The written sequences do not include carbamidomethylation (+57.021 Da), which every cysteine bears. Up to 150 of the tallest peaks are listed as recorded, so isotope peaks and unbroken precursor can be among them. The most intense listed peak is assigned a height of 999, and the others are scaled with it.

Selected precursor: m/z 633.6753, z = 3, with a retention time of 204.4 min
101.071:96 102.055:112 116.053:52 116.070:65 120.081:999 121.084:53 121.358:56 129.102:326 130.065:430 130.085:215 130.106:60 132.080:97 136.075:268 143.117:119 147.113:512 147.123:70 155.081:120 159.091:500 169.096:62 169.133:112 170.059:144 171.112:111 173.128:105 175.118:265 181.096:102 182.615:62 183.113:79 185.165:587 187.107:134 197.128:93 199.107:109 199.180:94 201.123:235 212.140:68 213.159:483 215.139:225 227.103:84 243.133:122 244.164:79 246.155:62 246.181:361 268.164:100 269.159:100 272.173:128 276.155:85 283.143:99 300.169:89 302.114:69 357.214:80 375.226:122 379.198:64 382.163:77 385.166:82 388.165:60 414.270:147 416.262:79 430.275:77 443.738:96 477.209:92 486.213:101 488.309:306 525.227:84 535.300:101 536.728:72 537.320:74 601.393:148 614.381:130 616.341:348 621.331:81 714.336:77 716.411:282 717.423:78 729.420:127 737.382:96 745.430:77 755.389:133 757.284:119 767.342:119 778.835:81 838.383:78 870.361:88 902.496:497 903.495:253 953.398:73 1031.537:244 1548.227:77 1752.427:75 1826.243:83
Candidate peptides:
  LVAPTEGSLEWDILEVK [99%]
Modifications: none | Monoisotopic mass: 1898.0037 Da | Mass error: +0.2 ppm | Share of listed intensity explained: 42% | Bond coverage: 11 of 16 | Protein: WD repeat-containing protein 41 (WDR41, Q9HAD4) | Precursor neutral mass: 1898.004 Da | Order taken from the database: L1-V2, A3-G7
Fragment matches:
| m/z | ion |
|---|---|
| 102.06 | immonium E |
| 129.10 | y1-H2O+ |
| 130.09 | y1-NH3+ |
| 130.11 | y1-H2O+ 13C |
| 147.11 | y1+ |
| 159.09 | immonium W |
| 185.17 | a2+ |
| 213.16 | b2+ |
| 246.18 | y2+ |
| 268.16 | internal VAP |
| 357.21 | y3-H2O+ |
| 375.23 | y3+ |
| 488.31 | y4+ |
| 601.39 | y5+ |
| 616.34 | y10++ |
| 716.41 | y6+ |
| 737.38 | b8-H2O+ |
| 755.39 | b8+ |
| 902.50 | y7+ |
| 903.50 | y7+ 13C |
| 1031.54 | y8+ |

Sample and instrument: The sample is from Homo sapiens. Recorded for this sample: material: colorectal tissue, microdissected cells (FFPE); clinical group: adenoma. Proteins were proteolysed with trypsin. Fragment ions were generated by HCD.